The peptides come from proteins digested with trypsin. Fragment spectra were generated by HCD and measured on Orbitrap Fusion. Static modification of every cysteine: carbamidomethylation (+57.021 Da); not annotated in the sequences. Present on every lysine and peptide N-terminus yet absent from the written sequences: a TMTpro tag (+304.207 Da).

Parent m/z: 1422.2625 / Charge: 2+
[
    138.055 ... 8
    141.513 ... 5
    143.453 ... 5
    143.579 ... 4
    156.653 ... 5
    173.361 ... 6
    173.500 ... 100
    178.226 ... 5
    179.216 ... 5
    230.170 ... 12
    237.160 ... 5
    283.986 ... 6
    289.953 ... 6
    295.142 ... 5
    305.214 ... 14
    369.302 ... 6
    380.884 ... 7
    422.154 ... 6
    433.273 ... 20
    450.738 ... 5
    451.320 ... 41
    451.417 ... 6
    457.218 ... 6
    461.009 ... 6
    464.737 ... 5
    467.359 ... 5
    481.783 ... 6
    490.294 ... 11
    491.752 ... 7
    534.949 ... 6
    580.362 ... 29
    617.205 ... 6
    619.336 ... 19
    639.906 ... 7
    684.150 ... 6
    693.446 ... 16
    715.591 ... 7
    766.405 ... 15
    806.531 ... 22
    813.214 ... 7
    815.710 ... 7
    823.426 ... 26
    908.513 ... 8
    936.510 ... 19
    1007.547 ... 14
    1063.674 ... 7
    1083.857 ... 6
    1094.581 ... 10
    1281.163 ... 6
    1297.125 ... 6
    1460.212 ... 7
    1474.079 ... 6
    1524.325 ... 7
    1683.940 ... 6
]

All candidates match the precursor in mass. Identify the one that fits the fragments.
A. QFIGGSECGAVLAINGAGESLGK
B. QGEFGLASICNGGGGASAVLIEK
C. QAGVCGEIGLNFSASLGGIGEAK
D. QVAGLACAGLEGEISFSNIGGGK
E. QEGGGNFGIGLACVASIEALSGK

The answer is B, QGEFGLASICNGGGGASAVLIEK.

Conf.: firm, 99%
Ion assignments:
mz,ion
451.32,y1
580.36,y2
823.43,b5
806.53,y4
433.27,b1
619.34,b3
936.51,b6
693.45,y3
766.41,b4
305.21,whole tag
1007.55,b7
490.29,b2
1094.58,b8
908.51,a6
1063.67,y7